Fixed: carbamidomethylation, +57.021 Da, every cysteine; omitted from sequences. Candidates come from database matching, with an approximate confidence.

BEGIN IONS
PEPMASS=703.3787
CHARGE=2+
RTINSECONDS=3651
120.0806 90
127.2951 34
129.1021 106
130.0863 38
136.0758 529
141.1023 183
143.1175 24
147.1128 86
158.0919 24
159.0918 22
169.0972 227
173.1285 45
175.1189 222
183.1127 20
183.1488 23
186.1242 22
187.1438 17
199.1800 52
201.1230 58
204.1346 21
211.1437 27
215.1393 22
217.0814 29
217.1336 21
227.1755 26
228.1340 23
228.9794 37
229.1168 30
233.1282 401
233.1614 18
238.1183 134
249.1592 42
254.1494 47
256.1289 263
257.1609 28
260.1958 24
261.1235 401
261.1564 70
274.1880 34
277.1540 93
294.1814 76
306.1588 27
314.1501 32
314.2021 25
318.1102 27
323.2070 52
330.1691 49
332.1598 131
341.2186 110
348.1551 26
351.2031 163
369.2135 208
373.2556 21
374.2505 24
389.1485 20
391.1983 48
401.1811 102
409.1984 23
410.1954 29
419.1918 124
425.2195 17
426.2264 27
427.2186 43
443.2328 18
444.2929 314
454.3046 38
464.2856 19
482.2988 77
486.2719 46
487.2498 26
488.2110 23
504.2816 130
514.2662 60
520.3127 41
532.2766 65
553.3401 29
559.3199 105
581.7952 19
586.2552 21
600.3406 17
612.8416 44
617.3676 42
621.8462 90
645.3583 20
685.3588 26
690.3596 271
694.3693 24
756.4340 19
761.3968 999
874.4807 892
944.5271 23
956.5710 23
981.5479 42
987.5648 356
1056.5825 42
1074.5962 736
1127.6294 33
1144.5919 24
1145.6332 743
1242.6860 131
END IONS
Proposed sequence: YPASLIAMDAVVR, probability 0.99
PTMs: none
Molecular formula: C63H104N16O18S
Calculated monoisotopic mass: 1404.7435 Da
Error: -0.5 ppm
Backbone bonds with an ion: 12 of 12
Observed mass: 1404.743 Da
Peptide ends: one end was not made by the enzyme
Marked peaks:
761.3968 y7
874.4807 y8
1145.6332 y11
1074.5962 y10
136.0758 imm Y
233.1282 a2
261.1235 b2
987.5648 y9
444.2929 y4
690.3596 y6
256.1289 int PAS
169.0972 int PA
175.1189 y1
369.2135 int PASL
141.1023 int PA-CO
238.1183 int PAS-H2O
332.1598 b3
1242.6860 y12
504.2816 a5
419.1918 b4
559.3199 y5
401.1811 b4-H2O
621.8462 y12++
482.2988 int PASLI
532.2766 b5
514.2662 b5-H2O
201.1230 int SL
199.1800 int LI-CO
391.1983 a4
173.1285 int SL-CO
612.8416 y12-H2O++
1056.5825 y10-H2O
617.3676 a6
274.1880 y2
1127.6294 y11-H2O
314.1501 b3-H2O
257.1609 y2-NH3
318.1102 int AMD
227.1755 int LI
158.0919 y1-NH3
694.3693 parent-H2O++
373.2556 y3
389.1485 int AMDA
645.3583 b6
183.1127 int SL-H2O

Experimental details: Recorded for this sample: organism: Metallosphaera javensis and Candidatus Micrarchaeota ARM-1; material: whole cells; treatment: co-culture with symbiont ARM-1. The protease used was trypsin. Instrument: Orbitrap Exploris 480; fragmentation: HCD.